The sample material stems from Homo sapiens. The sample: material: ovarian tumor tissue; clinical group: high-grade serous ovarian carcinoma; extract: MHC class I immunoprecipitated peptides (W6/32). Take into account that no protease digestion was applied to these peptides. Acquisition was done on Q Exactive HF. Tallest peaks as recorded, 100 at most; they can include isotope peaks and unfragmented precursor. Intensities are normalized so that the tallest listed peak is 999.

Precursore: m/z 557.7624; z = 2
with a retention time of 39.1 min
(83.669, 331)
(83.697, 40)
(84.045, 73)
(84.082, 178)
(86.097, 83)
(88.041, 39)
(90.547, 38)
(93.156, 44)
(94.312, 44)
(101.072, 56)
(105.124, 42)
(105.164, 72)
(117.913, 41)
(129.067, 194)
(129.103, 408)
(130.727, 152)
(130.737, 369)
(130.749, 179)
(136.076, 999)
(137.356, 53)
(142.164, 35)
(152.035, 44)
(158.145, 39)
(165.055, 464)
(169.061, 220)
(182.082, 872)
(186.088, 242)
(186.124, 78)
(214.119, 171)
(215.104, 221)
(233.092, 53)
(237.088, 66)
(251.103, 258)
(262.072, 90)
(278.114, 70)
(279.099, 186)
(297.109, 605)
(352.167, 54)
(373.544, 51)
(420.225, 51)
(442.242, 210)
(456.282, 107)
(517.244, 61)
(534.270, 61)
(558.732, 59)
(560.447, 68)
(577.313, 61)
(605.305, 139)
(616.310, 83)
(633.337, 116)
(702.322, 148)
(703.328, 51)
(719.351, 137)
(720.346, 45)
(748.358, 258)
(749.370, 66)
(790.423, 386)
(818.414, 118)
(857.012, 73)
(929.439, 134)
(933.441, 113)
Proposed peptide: GQKQYNVDY
Confidence: 99%
Molecular formula: C49H71N13O17
Calculated monoisotopic mass: 1113.5091 Da
Precursor error: +1.0 ppm
Matched intensity: 57%
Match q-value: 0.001
Source protein: COP9 signalosome complex subunit 4 (COPS4, Q9BT78)
Species: Homo sapiens
Precursor neutral mass: 1113.510 Da
Order not fixed by the main ion series: G1-Q2, K3-Q4
Matched peaks: Q-NH3 immonium 84.045, K-NH3 immonium 84.082, D immonium 88.041, Q immonium 101.072, Y immonium 136.076, b2-NH3 169.061, y1 182.082, b2 186.088, int(NV-CO) 186.124, int(NV) 214.119, int(VD) 215.104, int(YN) 278.114, y2-H2O 279.099, y2 297.109, int(KQY) 420.225, b4 442.242, int(KQYN) 534.270, a5 577.313, b5 605.305, b6-NH3 702.322, b6-NH3 M+1 703.328, b6 719.351, a7 790.423, b7 818.414, y7 929.439, b8 933.441